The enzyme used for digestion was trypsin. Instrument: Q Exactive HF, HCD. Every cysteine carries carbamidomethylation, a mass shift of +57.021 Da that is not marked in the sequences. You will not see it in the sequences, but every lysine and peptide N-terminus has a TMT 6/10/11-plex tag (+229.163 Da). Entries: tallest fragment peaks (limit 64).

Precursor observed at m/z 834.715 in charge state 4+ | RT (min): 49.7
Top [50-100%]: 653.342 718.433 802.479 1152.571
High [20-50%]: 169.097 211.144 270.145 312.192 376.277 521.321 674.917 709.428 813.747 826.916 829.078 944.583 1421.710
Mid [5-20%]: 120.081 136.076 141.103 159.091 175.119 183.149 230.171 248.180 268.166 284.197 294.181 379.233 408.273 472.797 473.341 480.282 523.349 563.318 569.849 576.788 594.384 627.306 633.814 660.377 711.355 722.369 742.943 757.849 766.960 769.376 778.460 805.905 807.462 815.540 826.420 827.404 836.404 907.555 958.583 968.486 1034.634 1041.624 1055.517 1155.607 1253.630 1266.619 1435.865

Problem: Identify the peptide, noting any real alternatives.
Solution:
  IKDEPPPLSPAPLTPATPSSLDPFFSR, 0.99

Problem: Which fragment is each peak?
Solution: 175.119 -> y1, 653.342 -> y5, 968.486 -> y8, 1055.517 -> y9, 1152.571 -> y10, 576.788 -> y10^2, 1253.630 -> y11, 1421.710 -> y13, 711.355 -> y13^2, 815.540 -> b3, 408.273 -> b3^2, 944.583 -> b4, 472.797 -> b4^2, 521.321 -> b5^2, 569.849 -> b6^2, 674.917 -> b8^2, 1435.865 -> b9, 718.433 -> b9^2, 766.960 -> b10^2, 802.479 -> b11^2, 907.555 -> b13^2, 709.428 -> b9-H2O^2, 141.103 -> internal PA-CO, 169.097 -> internal PA, 183.149 -> internal PL-CO, 211.144 -> internal PL, 270.145 -> internal TPA, 294.181 -> internal PLT-H2O, 312.192 -> internal PLT, 379.233 -> internal PAPL, 480.282 -> internal PAPLT, 563.318 -> internal PPLSPA, 120.081 -> F immonium, 230.171 -> intact tag

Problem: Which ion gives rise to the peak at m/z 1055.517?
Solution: Ion: y9. m/z: 1055.517. Corresponds to the last 9 residues (SSLDPFFSR), charge 1+.

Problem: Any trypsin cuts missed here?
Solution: Missed cleavages: 1; C-terminal to K2.

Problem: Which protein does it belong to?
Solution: E3 ubiquitin-protein ligase HUWE1 (Huwe1, P51593), residues 3991 to 4017 (other genes whose proteins hold it: 1).

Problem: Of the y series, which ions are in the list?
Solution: y1, y5, y8, y9, y10, y11 and y13.